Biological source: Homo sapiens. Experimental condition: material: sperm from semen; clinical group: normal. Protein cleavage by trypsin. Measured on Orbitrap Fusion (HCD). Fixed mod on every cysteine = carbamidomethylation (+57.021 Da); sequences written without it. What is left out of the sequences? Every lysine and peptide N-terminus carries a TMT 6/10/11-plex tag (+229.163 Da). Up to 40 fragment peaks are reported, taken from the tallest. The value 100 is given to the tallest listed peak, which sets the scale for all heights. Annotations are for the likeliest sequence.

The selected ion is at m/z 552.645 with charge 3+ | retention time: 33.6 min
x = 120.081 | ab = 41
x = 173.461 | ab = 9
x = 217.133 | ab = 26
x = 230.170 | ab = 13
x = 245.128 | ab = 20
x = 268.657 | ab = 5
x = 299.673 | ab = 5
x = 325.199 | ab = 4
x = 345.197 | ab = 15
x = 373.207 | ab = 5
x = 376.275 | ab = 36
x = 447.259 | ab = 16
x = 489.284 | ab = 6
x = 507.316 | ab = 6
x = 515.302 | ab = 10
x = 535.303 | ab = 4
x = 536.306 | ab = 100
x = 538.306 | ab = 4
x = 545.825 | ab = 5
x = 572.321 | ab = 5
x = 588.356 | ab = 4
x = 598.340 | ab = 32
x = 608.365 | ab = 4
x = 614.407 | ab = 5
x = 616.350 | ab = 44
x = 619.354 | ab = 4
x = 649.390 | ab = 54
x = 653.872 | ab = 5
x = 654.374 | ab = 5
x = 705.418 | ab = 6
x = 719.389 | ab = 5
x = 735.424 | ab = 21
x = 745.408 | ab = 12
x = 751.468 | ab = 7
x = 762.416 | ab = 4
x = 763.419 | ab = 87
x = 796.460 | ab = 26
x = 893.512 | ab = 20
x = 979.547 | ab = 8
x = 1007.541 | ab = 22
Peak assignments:
- y1 +K, 376.275
- y2 +C, 536.306
- y2++, 268.657
- y3 +I, 649.390
- y3++, 325.199
- y4 +F, 796.460
- y5 +P, 893.512
- y5++, 447.259
- b1 +N[Deamidated], 345.197
- b3 +GL, 515.302
- b4 +T, 616.350
- b5 +F, 763.419
- b7 +PF, 1007.541
- b4-H2O, 598.340
- b5-H2O, 745.408
- a4, 588.356
- a5, 735.424
- a7, 979.547
- int. FP-CO, 217.133
- int. FP, 245.128
- imm. F, 120.081
- intact tag, 230.170
Top hit: N[Deamidated]GLTFPFICK
Chance of being right: 0.99
PTMs: deamidation on N1
Calculated monoisotopic mass: 1654.9158 Da
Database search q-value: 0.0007
From protein: Inositol-tetrakisphosphate 1-kinase (ITPK1, Q13572)
Precursor neutral mass: 1654.913 Da
Residues whose order the peaks leave open: G2-L3